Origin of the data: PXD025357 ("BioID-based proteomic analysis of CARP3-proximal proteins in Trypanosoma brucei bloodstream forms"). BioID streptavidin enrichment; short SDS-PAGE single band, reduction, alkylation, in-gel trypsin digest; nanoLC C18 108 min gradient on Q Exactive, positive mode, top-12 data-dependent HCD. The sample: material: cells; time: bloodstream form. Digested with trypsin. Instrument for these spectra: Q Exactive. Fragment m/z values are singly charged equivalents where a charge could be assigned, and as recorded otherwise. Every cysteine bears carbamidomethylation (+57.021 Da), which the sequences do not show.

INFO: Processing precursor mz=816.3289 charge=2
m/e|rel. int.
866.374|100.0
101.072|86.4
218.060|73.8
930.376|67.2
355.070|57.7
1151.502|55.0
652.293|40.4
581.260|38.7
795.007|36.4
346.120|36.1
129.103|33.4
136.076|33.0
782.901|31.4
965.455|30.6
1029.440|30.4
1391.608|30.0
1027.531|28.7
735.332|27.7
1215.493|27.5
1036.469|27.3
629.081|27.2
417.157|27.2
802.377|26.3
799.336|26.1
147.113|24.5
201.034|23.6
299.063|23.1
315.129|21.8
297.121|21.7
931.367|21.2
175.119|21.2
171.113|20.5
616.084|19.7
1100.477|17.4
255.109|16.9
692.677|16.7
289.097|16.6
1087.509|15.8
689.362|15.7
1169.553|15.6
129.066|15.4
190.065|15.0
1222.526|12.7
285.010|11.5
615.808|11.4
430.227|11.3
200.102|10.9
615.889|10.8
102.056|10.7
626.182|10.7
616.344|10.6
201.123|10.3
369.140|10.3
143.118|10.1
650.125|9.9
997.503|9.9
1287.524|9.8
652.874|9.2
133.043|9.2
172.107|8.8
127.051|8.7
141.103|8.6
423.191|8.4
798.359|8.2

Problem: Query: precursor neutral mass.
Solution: 1630.643 Da, obtained as 2 × (m/z − 1.00728).

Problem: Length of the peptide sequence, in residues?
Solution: The peptide has 15 residues.

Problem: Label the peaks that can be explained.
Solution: y1 at 147.113 | y3 at 423.191 | y5 at 581.260 | y6 at 652.293 | y7 at 799.336 | y8 at 930.376 | y9 at 1029.440 | y10 at 1100.477 | y11 at 1215.493 | b2 at 218.060 | b3 at 346.120 | b4 at 417.157 | y1-H2O at 129.103 | y7-CH4SO at 735.332 | y8-CH4SO at 866.374 | y11-CH4SO at 1151.502 | a2 at 190.065 | internal-QAD at 315.129 | Q immonium at 101.072 | E immonium at 102.056 | C(cam) immonium at 133.043

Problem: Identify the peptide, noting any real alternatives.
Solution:
1. GCQADAVMM(ox)AGTM(ox)EK, probability 95%

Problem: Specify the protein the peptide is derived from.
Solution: Metacaspase (Tb11.02.0730, Q386I9), residues 101 to 115.

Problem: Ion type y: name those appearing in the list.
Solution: y1, y3, y5, y6, y7, y8, y9, y10 and y11.